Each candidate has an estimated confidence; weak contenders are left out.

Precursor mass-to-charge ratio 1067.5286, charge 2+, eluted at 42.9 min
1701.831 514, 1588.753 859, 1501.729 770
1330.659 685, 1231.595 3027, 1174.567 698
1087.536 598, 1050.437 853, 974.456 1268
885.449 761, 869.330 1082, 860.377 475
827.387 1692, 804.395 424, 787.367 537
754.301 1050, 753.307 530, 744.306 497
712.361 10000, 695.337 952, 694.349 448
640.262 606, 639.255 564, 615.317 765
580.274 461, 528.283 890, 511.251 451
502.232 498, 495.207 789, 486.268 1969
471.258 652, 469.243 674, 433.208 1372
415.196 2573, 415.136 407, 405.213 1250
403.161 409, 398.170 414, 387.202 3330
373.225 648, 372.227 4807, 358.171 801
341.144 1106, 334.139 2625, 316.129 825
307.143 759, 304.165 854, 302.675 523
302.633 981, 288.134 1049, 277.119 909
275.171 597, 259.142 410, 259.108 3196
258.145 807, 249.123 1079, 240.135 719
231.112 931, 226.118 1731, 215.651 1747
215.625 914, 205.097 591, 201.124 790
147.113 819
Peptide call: EFGVLSGNVGSLFDPENPQK (99%)
Modifications: none
Mass error: +2.2 ppm
Backbone bonds with an ion: 17 of 19
Protein match: Gelsolin (EmuJ_000882300, A0A068Y9I0)
Annotated peaks: 712.361 is y6+, 372.227 is y3+, 259.108 is b2-H2O+, 1231.595 is y11+, 334.139 is b3+, 415.196 is b4-H2O+, 486.268 is y4+, 226.118 is int. PQ, 827.387 is y7+, 433.208 is b4+, 974.456 is y8+, 405.213 is a4+, 341.144 is int. PEN, 249.123 is a2+, 695.337 is y6-NH3+, 277.119 is b2+, 528.283 is b5-H2O+, 1588.753 is y15+, 304.165 is int. FGV, 316.129 is b3-H2O+, 147.113 is y1+, 258.145 is y2-NH3+, 358.171 is int. SGNV, 201.124 is int. LS, 1501.729 is y14+, 615.317 is y5+, 885.449 is b9-H2O+, 1174.567 is y10+, 1330.659 is y12+, 469.243 is y4-NH3+, 1087.536 is y9+, 275.171 is y2+, 205.097 is int. FG, 787.367 is b8-NH3+, 1701.831 is y16+, 694.349 is y6-H2O+, 804.395 is b8+

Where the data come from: The sample was taken from Echinococcus multilocularis. Experimental condition: material: metacestode vesicle tissue; method: nanoLC C18, Q Exactive, data-dependent label-free. Protease for the digest: trypsin. The method of fragmentation was HCD.